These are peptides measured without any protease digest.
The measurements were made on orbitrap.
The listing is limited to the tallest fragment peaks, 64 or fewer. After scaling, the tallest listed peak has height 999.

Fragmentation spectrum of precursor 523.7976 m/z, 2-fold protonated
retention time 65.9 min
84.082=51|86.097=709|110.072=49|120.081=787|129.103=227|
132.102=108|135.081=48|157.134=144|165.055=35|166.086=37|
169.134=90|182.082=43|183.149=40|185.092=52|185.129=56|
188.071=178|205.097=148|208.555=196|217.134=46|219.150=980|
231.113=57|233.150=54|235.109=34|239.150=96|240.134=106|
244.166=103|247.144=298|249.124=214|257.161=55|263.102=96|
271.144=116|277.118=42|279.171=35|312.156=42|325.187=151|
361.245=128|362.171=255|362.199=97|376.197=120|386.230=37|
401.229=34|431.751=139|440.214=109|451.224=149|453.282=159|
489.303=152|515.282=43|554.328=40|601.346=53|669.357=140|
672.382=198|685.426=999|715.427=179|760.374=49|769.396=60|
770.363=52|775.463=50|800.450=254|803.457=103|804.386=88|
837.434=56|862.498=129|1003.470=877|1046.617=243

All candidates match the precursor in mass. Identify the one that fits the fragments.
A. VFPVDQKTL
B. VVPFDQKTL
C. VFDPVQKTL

C fits best. Count the b and y ions that match: 6 for A, 5 for B and 8 for C.

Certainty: 0.99
Peaks accounted for: 685.43: y6, 219.15: a2, 120.08: Imm-F, 86.10: Imm-L/I, 247.14: b2, 362.17: b3, 800.45: y7, 453.28: internal-PVQK, 489.30: y4, 325.19: internal-PVQ, 361.25: y3, 440.21: internal-DPVQ, 132.10: y1, 263.10: internal-FD, 257.16: internal-QK, 233.15: y2, 84.08: Imm-K-NH3, 515.28: parent-NH3²⁺, 312.16: internal-DPV, 554.33: internal-PVQKT, 235.11: internal-FD-CO